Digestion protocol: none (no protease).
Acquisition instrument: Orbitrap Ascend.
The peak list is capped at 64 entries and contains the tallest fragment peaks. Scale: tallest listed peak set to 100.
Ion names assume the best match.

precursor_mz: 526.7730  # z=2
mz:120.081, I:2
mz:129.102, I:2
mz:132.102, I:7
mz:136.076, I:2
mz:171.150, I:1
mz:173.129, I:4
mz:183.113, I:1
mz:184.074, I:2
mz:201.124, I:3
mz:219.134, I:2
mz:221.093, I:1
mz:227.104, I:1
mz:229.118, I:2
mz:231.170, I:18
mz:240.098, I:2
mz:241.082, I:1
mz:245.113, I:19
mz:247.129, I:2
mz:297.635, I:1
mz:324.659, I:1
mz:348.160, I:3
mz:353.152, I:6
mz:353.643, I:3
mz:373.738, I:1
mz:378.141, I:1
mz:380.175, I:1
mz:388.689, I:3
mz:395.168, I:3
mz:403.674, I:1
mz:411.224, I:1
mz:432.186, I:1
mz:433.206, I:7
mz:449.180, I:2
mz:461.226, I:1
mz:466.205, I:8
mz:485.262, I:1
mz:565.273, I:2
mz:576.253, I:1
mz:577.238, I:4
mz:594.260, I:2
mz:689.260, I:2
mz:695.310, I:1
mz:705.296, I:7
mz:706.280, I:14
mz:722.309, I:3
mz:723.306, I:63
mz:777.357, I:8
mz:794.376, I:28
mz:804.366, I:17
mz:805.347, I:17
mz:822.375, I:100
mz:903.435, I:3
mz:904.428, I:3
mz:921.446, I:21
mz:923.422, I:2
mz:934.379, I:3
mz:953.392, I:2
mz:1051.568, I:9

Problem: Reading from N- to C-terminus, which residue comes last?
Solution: Residue: leucine or isoleucine (L/I).

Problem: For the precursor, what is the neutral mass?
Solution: Subtract 1.00728 from the m/z and multiply the result by 2: 1051.531 Da.

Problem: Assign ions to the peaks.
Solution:
mz,ion
132.102,y1
201.124,int(EV-CO)
229.118,int(EV)
231.170,y2
240.098,b2-H2O
241.082,b2-NH3
297.635,b5++
353.152,b6-H2O++
353.643,b6-NH3++
378.141,b3-NH3
395.168,b3
449.180,b4-NH3
461.226,b8++
466.205,b4
576.253,b5-H2O
577.238,b5-NH3
594.260,b5
695.310,a6
705.296,b6-H2O
706.280,b6-NH3
723.306,b6
794.376,a7
804.366,b7-H2O
805.347,b7-NH3
822.375,b7
903.435,b8-H2O
921.446,b8

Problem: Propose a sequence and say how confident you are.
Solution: QEHAQEVVL
Assignment confidence: near certain

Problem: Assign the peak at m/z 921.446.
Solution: The m/z 921.446 peak is b8, meaning the first 8 residues (QEHAQEVV), charge 1+.